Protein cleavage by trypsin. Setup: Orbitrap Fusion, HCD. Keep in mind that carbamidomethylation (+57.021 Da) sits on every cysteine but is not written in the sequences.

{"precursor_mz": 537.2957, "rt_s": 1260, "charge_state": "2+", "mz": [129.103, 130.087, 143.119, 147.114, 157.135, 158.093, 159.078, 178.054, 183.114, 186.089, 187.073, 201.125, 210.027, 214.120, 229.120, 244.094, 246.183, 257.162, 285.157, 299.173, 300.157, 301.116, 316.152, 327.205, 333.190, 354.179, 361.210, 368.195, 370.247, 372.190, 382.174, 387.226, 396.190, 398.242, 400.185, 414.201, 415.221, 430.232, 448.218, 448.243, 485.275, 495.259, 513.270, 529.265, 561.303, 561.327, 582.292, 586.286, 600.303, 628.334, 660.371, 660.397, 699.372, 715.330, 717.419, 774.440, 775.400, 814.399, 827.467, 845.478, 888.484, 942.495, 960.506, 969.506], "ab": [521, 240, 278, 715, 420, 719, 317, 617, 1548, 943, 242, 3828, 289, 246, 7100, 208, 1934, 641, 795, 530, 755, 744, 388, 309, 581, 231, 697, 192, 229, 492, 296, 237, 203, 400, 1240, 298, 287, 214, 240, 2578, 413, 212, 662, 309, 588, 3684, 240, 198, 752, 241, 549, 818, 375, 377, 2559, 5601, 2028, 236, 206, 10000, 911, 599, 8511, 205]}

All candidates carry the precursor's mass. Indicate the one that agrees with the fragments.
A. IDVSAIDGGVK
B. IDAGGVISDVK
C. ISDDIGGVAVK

Result: B, IDAGGVISDVK.

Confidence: confident, 99%
Peak assignments: 147.114 y1 +K; 246.183 y2 +V; 361.210 y3 +D; 448.243 y4 +S; 561.327 y5 +I; 660.397 y6 +V; 717.419 y7 +G; 774.440 y8 +G; 845.478 y9 +A; 960.506 y10 +D; 229.120 b2 +ID; 300.157 b3 +A; 414.201 b5 +GG; 513.270 b6 +V; 129.103 y1-H2O; 130.087 y1-NH3; 430.232 y4-H2O; 827.467 y9-H2O; 942.495 y10-H2O; 396.190 b5-H2O; 495.259 b6-H2O; 201.125 a2; 485.275 a6; 159.078 internal-DA-CO; 186.089 internal-AGG; 187.073 internal-DA; 214.120 internal-GGV; 244.094 internal-DAG; 285.157 internal-AGGV; 301.116 internal-DAGG; 316.152 internal-ISD; 327.205 internal-GGVI; 415.221 internal-VISD